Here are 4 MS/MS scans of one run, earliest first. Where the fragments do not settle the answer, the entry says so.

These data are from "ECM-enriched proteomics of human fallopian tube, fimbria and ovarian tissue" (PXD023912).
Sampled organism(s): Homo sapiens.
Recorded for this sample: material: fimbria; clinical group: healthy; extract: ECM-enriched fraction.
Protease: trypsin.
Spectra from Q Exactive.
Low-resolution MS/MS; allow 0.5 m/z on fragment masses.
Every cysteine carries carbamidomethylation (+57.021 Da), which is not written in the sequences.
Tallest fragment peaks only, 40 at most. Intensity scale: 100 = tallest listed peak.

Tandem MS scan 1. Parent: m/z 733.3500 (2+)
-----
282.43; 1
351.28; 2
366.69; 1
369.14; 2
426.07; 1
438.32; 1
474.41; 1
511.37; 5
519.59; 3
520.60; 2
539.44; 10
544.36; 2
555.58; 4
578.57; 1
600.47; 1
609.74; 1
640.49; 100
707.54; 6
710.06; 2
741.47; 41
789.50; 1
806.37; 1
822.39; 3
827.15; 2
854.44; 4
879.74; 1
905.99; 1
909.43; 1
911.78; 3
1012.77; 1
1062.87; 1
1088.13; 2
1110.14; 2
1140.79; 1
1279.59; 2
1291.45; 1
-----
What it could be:
1. GEP(ox)GPTGLPGP(ox)P(ox)GER	long shot, 35%
2. GEP(ox)GPTGLP(ox)GPP(ox)GER	long shot, 35%
3. anything else	long shot, 30%
The site of the modification is ambiguous.
Annotation, taking the likeliest candidate: 741.47 y7; 854.44 y8; 1279.59 y13; 640.49 y13++; 822.39 b9; 707.54 b8-H2O

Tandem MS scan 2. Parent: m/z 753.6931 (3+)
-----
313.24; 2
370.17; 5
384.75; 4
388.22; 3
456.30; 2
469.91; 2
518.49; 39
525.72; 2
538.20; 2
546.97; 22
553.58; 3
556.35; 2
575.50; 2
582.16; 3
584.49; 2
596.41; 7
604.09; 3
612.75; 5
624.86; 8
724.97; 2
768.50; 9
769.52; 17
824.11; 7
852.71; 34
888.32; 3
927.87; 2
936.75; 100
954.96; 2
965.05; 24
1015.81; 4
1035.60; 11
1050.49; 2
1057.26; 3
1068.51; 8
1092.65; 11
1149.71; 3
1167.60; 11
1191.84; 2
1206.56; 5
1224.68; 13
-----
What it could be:
1. HAEM(ox)VAIDQVLDWCRQSGK	toss-up, 40%
2. anything else	toss-up, 60%
Annotation: 518.49 y8++; 1149.71 y9; 624.86 y10++; 888.32 y15++; 584.49 b5; 768.50 b7; 384.75 b7++; 1057.26 b18++; 1092.65 b10-H2O; 546.97 b10-H2O++; 1206.56 b11-NH3

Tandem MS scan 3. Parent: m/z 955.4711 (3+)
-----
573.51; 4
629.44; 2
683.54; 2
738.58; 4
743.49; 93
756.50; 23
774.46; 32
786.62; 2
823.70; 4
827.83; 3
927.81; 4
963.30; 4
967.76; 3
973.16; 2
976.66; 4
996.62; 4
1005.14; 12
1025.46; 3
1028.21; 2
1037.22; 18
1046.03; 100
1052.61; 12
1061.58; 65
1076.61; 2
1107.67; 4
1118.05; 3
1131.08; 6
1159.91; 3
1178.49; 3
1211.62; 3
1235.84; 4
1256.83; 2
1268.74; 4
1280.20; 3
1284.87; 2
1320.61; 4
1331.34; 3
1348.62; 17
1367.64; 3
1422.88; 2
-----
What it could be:
1. GFTGLQGLP(ox)GPP(ox)GPNGEQGSAGIP(ox)GPFGPR	long shot, 35%
2. anything else	likely, 65%
Annotation: 573.51 y5; 743.49 y7; 1256.83 y13; 827.83 y17++; 1046.03 y22++; 1131.08 y24++; 1280.20 y27++; 774.46 b8; 1211.62 b13; 1422.88 b15; 976.66 b21++; 1005.14 b22++; 1061.58 b23++; 1118.05 b24++; 1268.74 b27++; 1037.22 y22-H2O++; 756.50 b8-H2O; 1052.61 b23-H2O++

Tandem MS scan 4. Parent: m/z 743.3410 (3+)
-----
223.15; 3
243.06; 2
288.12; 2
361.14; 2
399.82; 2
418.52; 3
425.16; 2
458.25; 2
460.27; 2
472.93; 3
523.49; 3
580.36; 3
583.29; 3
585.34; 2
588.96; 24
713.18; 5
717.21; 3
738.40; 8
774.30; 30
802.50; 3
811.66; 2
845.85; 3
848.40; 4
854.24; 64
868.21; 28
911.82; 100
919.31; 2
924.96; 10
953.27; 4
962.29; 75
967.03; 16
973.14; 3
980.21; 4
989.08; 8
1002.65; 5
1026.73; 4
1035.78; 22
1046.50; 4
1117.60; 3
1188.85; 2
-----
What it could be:
1. GTFTDCALAN(deam)MTEQIRQDR	likely, 65%
2. GTFTDCALANMTEQ(deam)IRQDR	long shot, 15%
3. GTFTDCALANMTEQIRQ(deam)DR	long shot, 10%
The site of the modification is ambiguous.
Species: Homo sapiens
Annotation, taking the likeliest candidate: 472.93 y7++; 523.49 y8++; 588.96 y9++; 738.40 y12++; 774.30 y13++; 854.24 y14++; 911.82 y15++; 962.29 y16++; 1035.78 y17++; 848.40 b8-H2O; 919.31 b9-H2O; 460.27 b9-H2O++; 583.29 b11-H2O++